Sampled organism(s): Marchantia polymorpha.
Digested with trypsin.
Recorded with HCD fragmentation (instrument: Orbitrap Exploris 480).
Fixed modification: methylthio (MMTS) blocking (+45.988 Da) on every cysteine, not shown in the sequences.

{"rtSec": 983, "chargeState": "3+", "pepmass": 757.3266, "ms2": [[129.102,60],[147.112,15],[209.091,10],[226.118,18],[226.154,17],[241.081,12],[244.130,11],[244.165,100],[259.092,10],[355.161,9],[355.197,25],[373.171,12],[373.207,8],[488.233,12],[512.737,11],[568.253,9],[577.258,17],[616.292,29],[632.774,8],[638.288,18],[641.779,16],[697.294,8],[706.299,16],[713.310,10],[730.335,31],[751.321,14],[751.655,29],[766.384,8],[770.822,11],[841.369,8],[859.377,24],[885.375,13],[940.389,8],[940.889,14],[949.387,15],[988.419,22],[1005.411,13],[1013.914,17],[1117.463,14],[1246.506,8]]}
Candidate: DKEQHKEEEEEENGADEPK
Estimated probability: 99%
Calculated monoisotopic mass: 2268.9618 Da
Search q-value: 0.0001
Neutral mass: 2268.958 Da
Annotated peaks: 129.102 [y1-H2O], 147.112 [y1], 226.118 [b2-H2O], 226.154 [y2-H2O], 241.081 [EE-H2O internal], 244.130 [b2], 244.165 [y2], 259.092 [EE internal], 355.161 [b3-H2O], 355.197 [y3-H2O], 373.171 [b3], 373.207 [y3], 488.233 [y4], 512.737 [b8++], 568.253 [b9-H2O++], 577.258 [b9++], 616.292 [y6], 632.774 [b10-H2O++], 638.288 [b5], 641.779 [b10++], 697.294 [b11-H2O++], 706.299 [b11++], 713.310 [y7-NH3], 730.335 [y7], 751.321 [precursor-H2O+++], 751.655 [precursor-NH3+++], 766.384 [b6], 770.822 [b12++], 841.369 [y8-H2O], 859.377 [y8], 885.375 [y15++], 940.389 [b16-H2O++], 940.889 [b16-H2O++ 13C], 949.387 [b16++], 988.419 [y9], 1013.914 [b17++], 1117.463 [y10], 1246.506 [y11]